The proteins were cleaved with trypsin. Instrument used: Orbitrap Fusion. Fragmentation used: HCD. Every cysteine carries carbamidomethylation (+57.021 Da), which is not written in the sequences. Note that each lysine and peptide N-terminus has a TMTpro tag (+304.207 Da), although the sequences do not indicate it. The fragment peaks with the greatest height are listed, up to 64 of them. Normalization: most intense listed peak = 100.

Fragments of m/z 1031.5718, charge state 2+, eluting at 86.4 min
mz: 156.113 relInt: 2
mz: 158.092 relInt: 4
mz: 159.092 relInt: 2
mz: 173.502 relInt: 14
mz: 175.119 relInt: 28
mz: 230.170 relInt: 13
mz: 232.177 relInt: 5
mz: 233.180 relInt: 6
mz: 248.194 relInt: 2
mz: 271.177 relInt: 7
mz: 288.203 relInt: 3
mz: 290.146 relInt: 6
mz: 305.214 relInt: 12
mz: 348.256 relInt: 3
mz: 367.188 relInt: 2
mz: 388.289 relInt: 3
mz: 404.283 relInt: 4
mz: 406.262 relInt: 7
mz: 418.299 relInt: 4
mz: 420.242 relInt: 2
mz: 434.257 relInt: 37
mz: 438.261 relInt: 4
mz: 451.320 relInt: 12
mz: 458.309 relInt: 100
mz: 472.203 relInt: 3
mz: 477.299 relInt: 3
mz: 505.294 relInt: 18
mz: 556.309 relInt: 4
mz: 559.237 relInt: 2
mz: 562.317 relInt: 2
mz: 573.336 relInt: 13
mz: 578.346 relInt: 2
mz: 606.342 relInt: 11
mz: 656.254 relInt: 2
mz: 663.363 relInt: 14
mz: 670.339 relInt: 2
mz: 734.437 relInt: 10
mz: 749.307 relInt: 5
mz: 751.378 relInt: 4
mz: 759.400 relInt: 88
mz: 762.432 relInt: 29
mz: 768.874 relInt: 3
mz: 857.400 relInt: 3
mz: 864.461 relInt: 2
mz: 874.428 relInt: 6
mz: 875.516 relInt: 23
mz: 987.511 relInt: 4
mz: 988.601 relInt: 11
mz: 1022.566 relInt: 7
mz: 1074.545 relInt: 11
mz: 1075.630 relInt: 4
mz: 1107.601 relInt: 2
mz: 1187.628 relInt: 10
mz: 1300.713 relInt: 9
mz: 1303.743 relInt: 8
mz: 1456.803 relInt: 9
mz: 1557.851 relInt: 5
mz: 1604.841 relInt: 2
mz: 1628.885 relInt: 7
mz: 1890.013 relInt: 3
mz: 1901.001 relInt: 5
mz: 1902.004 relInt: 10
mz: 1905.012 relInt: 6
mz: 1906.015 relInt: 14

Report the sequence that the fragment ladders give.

Charge 2+ and m/z 1031.5718 put the neutral mass of the precursor at 2061.129 Da.

y ions, from the C-terminus, starting at water plus a proton (19.018):
y1 175.119: +156.101 = R
y2 288.203: +113.084 = L/I
y4 458.309: +170.106 = a gap consistent with A + V, or G + L/I
y5 573.336: +115.027 = D
y? 759.400: +186.064 = a gap consistent with W, or A + D, or E + G
y? 874.428: +115.028 = D
y? 987.511: +113.083 = L/I
y? 1074.545: +87.034 = S
y? 1187.628: +113.083 = L/I
y? 1300.713: +113.085 = L/I
y? 1456.803: +156.090 = a gap consistent with R, or G + V
y? 1557.851: +101.048 = T
y? 1628.885: +71.034 = A
Gap from the last y ion to MH+: 433.25 = E with the terminal +304.21

b-ion ladder, read starting at the N-terminus, from a single proton (1.007):
b1 434.257: +433.250 = E with the terminal +304.21
b2 505.294: +71.037 = A
b3 606.342: +101.048 = T
b4 663.363: +57.021 = G
b5 762.432: +99.069 = V
b6 875.516: +113.084 = L/I
b7 988.601: +113.085 = L/I
b8 1075.630: +87.029 = S
b10 1303.743: +228.113 = a gap consistent with D + L/I, or E + V, or M + P
b? 1604.841: +301.098 = a gap consistent with D + W

Result: EATGVLLSLD[186.064]D[170.106]LR, incomplete where a mass is shown. Any L could be I.

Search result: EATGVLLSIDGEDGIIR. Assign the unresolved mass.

GE accounts for the 186.064 gap (calc. 186.064).
GI accounts for the 170.106 gap (calc. 170.106).
The whole peptide comes to 2061.128 Da, against 2061.129 measured.

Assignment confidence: 99%
Ions assigned:
  158.092 y_1-NH3
  175.119 y_1
  271.177 y_2-NH3
  288.203 y_2
  305.214 whole tag
  406.262 a_1
  434.257 b_1
  458.309 y_4
  477.299 a_2
  505.294 b_2
  556.309 y_5-NH3
  573.336 y_5
  578.346 a_3
  606.342 b_3
  663.363 b_4
  734.437 a_5
  759.400 y_7
  762.432 b_5
  857.400 y_8-NH3
  874.428 y_8
  875.516 b_6
  987.511 y_9
  988.601 b_7
  1022.566 prec-H2O^2+
  1074.545 y_10
  1075.630 b_8
  1187.628 y_11
  1300.713 y_12
  1303.743 b_10
  1456.803 y_14
  1557.851 y_15
  1604.841 b_13
  1628.885 y_16